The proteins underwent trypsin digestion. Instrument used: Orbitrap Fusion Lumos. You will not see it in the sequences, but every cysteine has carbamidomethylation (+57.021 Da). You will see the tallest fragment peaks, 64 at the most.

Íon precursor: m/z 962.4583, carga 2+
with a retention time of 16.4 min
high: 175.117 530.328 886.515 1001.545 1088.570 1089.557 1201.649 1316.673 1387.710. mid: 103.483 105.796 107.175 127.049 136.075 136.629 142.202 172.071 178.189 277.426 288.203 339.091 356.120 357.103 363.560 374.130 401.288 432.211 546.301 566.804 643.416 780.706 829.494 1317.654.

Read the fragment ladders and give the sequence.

Given a precursor m/z of 962.4583 and a charge of 2+, the neutral mass equals 1922.902 Da.

Stepping through the y ions from the C-terminus, beginning from water plus a proton (19.018):
y1 175.117: +156.099 = R
y2 288.203: +113.086 = L/I
y3 401.288: +113.085 = L/I
y4 530.328: +129.040 = E
y5 643.416: +113.088 = L/I
y6 829.494: +186.078 = W
y7 886.515: +57.021 = G
y8 1001.545: +115.030 = D
y9 1088.570: +87.025 = S
y10 1201.649: +113.079 = L/I
y11 1316.673: +115.024 = D
y12 1387.710: +71.037 = A
End of the y ladder to MH+: 536.20 = unidentified residues

b ladder (N-terminus first), start = proton (1.007):
b2 172.071: +171.064 = a gap consistent with G + N
b4 374.130: +202.059 = a gap consistent with A + M, or D + S

The complement of y 1387.710 lies 163.08 from b 374.130: Y

The steps fix [gap 171.064][gap 202.059]YADLSDGWLELLR, where a mass stands for residues that they leave open. L stands for leucine or isoleucine, which have the same mass.

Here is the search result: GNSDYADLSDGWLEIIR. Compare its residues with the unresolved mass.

- GN: calculated 171.064, observed 171.064
- SD: calculated 202.059, observed 202.059
Peptide mass: 1922.901 Da (calculated).

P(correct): 99%
Annotation: imm Y at 136.075; b2 at 172.071; y1 at 175.117; y2 at 288.203; b4-H2O at 356.120; b4-NH3 at 357.103; b4 at 374.130; y3 at 401.288; y4 at 530.328; y5 at 643.416; y6 at 829.494; y7 at 886.515; y8 at 1001.545; y9 at 1088.570; y10 at 1201.649; y11 at 1316.673; y12 at 1387.710